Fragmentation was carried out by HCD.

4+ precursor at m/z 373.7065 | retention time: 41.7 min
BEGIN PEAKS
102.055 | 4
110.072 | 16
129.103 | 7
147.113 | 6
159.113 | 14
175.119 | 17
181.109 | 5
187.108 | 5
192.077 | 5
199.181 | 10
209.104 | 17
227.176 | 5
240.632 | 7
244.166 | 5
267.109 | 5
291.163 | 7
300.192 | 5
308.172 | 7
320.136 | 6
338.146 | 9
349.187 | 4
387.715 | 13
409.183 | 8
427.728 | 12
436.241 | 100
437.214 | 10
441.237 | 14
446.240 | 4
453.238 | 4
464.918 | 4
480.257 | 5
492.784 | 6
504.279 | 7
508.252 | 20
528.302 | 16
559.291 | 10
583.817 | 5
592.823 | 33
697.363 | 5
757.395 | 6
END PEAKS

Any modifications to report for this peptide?
No modifications to list.

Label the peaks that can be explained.
imm. E at 102.055, imm. H at 110.072, y1 at 175.119, int. AH-CO at 181.109, int. AH at 209.104, int. HE at 267.109, y7+++ at 291.163, b3 at 308.172, int. AHE-H2O at 320.136, int. AHE at 338.146, y6++ at 387.715, int. AHEA at 409.183, y7-NH3++ at 427.728, y7++ at 436.241, b4 at 437.214, y11+++ at 441.237, y12+++ at 464.918, a5 at 480.257, y8++ at 492.784, y4 at 504.279, b5 at 508.252, y9++ at 528.302, y10-H2O++ at 583.817, y10++ at 592.823, int. PNRVTE at 697.363, y6-NH3 at 757.395

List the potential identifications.
1. VAHEALPNRVTER	0.99